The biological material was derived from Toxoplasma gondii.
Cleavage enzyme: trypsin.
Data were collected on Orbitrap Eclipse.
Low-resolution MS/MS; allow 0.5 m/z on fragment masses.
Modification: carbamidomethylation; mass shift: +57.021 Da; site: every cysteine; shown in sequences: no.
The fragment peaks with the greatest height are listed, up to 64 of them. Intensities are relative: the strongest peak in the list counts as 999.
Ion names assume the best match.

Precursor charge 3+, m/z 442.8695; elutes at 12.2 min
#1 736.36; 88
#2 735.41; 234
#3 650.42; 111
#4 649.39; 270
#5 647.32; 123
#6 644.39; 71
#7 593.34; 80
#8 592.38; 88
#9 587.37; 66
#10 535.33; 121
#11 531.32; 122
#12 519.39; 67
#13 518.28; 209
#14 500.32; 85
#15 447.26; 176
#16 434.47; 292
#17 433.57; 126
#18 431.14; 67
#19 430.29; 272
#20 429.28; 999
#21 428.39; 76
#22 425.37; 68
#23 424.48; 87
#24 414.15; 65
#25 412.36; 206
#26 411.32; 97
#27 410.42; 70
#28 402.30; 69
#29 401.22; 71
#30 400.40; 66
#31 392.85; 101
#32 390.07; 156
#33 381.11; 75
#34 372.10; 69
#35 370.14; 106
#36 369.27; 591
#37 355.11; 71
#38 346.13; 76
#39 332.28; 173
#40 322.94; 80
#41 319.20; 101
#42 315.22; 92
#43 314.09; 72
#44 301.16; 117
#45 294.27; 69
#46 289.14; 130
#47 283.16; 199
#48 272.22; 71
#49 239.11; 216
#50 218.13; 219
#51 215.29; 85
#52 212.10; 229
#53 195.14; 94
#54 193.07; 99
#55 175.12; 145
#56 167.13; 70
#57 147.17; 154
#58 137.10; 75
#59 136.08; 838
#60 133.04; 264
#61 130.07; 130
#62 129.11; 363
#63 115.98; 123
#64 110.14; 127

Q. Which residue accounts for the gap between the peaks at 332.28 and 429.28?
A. The match is proline (P): gap 97.00, residue mass 97.05.

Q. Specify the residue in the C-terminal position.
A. Lysine (K).

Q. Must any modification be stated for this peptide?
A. Negative.

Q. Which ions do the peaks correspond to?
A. 147.17 (y1), 218.13 (y2), 332.28 (y3), 429.28 (y4), 592.38 (y5), 649.39 (y6), 447.26 (b4), 518.28 (b5), 735.41 (b7), 129.11 (y1-18), 315.22 (y3-17), 411.32 (y4-18), 500.32 (b5-18), 215.29 (y4^2 or b4-18^2), 136.08 (immonium Y), 430.29 (y4+i), 519.39 (b5+i), 650.42 (y6+i), 736.36 (b7+i)

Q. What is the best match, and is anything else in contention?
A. KTCGACGYPNAK
Chance of being right: 99%
Could also be: none in contention